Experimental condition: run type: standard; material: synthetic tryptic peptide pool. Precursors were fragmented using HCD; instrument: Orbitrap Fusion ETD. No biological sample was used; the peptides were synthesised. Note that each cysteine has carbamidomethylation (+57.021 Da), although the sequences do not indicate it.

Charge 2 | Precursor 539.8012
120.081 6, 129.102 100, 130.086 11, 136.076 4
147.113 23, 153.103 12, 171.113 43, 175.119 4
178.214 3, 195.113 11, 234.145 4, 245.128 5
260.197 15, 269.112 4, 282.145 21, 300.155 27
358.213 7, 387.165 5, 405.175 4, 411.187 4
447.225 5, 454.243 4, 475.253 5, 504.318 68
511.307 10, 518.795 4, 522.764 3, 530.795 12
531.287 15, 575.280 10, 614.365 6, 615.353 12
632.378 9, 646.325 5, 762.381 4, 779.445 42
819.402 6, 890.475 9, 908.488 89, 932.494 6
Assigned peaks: y1 +K = 147.11, y2 +L = 260.20, y4 +PF = 504.32, y5 +Q = 632.38, y6 +F = 779.45, y7 +E = 908.49, b1 +[+42.0106]-K = 171.11, b2 +E = 300.16, b3 +F = 447.23, b4 +Q = 575.28, b6 +PF = 819.40, b7 +L = 932.49, y1-H2O = 129.10, y1-NH3 = 130.09, y5-NH3 = 615.35, y7-H2O = 890.48, b2-H2O = 282.15, p-H2O(2+) = 530.80, p-NH3(2+) = 531.29, PF internal = 245.13, PFL internal = 358.21, EFQ-H2O internal = 387.17, EFQ internal = 405.18, imm(F) = 120.08
Hits: {"[+42.0106]-KEFQPFLK": "90%"}
PTMs: acetylation on the N-terminus | Molecular formula: C53H79N11O13 | Calculated monoisotopic mass: 1077.5859 Da | Precursor error: +1.8 ppm | Intensity explained: 86% | Bond coverage: 6 of 7 | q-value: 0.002 | Measured neutral mass: 1077.588 Da